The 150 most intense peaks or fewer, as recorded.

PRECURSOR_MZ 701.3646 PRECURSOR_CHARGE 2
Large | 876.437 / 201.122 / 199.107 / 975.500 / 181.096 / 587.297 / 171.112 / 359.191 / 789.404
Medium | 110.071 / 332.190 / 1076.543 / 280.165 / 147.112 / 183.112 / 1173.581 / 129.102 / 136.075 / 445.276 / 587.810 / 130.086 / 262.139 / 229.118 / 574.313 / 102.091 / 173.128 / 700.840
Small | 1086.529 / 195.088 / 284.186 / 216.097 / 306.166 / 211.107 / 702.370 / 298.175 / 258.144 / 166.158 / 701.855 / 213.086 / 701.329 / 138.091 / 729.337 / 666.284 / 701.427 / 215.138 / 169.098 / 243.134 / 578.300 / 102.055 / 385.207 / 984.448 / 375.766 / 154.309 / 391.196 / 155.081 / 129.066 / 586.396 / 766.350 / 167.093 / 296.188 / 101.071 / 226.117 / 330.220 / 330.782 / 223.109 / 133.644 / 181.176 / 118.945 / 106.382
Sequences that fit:
* EVPTVSSQELGQK | 99%
PTMs: none
Molecular formula: C59H100N16O23
Error: -0.1 ppm
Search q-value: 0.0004
Stretches of unproven order: E1-V2, S7-Q8, G11-Q12
Explained peaks: 876.44: y(8); 201.12: a(2); 199.11: int(PT); 975.50: y(9); 181.10: int(PT-H2O); 587.30: y(11)++; 171.11: int(LG); 789.40: y(7); 332.19: y(3); 1076.54: y(10); 147.11: y(1); 1173.58: y(11); 129.10: y(1)-H2O; 445.28: y(4); 130.09: y(1)-NH3; 229.12: b(2); 574.31: y(5); 216.10: int(SQ); 211.11: b(2)-H2O; 298.18: a(3); 258.14: y(2)-NH3; 215.14: int(EL-CO); 243.13: int(EL); 578.30: y(11)-H2O++; 102.06: a(1); 385.21: int(PTVS); 101.07: imm. Q

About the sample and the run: Digestion of the proteins employed trypsin. Source instrument: Q Exactive. The software merged each recognised isotope cluster into one peak at charge 1.